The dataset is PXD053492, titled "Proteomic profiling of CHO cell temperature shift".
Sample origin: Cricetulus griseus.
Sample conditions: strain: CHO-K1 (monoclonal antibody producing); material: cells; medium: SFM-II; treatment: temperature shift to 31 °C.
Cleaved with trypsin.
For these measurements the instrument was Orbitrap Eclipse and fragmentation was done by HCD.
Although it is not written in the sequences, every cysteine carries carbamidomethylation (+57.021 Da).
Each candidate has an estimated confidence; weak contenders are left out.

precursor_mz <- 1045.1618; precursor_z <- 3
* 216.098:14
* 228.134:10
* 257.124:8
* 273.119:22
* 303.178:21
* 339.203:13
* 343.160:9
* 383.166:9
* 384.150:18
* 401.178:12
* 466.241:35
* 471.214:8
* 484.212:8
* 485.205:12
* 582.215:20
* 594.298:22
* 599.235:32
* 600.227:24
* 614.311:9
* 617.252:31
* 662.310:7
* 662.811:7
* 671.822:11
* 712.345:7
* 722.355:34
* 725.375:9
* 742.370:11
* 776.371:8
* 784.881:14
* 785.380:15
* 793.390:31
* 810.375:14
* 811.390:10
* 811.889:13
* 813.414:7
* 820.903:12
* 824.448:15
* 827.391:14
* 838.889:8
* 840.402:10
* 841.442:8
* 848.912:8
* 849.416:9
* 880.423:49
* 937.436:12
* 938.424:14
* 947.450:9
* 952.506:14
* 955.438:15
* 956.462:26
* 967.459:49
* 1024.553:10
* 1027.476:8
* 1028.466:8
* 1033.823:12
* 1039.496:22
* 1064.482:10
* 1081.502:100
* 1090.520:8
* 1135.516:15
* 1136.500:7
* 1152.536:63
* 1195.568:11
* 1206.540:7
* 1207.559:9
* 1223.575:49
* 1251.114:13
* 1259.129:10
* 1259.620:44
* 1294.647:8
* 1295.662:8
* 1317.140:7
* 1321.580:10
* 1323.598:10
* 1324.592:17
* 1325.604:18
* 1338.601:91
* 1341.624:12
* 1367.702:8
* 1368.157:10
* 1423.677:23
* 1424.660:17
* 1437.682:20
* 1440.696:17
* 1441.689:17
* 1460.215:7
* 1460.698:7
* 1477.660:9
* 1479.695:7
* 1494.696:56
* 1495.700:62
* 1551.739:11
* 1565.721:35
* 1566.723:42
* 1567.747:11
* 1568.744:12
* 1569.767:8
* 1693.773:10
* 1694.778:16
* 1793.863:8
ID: QSGQTDPLQKEEVQAGVDAANSSAQQYQR
Posterior probability: 0.99
Intensity explained: 79% | Cleavages seen: 22 of 28 | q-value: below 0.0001
Assignments: y(2)+ 303.18; y(3)+ 466.24; y(4)+ 594.30; y(5)+ 722.36; y(6)+ 793.39; y(7)+ 880.42; y(8)+ 967.46; y(9)+ 1081.50; y(10)+ 1152.54; y(11)+ 1223.58; y(12)+ 1338.60; y(13)+ 1437.68; y(14)+ 1494.70; y(15)+ 1565.72; y(16)+ 1693.77; y(23)++ 1259.13; b(2)+ 216.10; b(3)+ 273.12; b(4)+ 401.18; b(6)+ 617.25; b(8)+ 827.39; b(9)+ 955.44; b(12)+ 1341.62; b(13)+ 1440.70; b(14)+ 1568.74; b(14)++ 784.88; b(16)++ 848.91; y(6)-NH3+ 776.37; y(9)-NH3+ 1064.48; y(10)-NH3+ 1135.52; y(11)-NH3+ 1206.54; y(12)-NH3+ 1321.58; y(14)-NH3+ 1477.66; y(16)-NH3++ 838.89; b(4)-H2O+ 383.17; b(4)-NH3+ 384.15; b(5)-H2O+ 484.21; b(5)-NH3+ 485.21; b(6)-H2O+ 599.24; b(6)-NH3+ 600.23; b(8)-NH3+ 810.38; b(9)-H2O+ 937.44; b(9)-NH3+ 938.42; b(11)-NH3+ 1195.57; b(12)-H2O+ 1323.60; b(12)-NH3+ 1324.59; b(12)-H2O++ 662.31; b(12)-NH3++ 662.81; b(13)-NH3+ 1423.68; b(13)-NH3++ 712.35; b(14)-NH3+ 1551.74; b(15)-H2O++ 811.39; b(15)-NH3++ 811.89; b(16)-NH3++ 840.40; b(18)-NH3++ 947.45; b(26)-H2O++ 1325.60; prec-NH3+++ 1039.50; int. VQ 228.13; int. QQ 257.12; int. PLQ 339.20; int. AGVD 343.16; b(14)++ isotope 785.38; b(16)++ isotope 849.42; b(13)+ isotope 1441.69; y(14)+ isotope 1495.70; y(15)+ isotope 1566.72; y(16)+ isotope 1694.78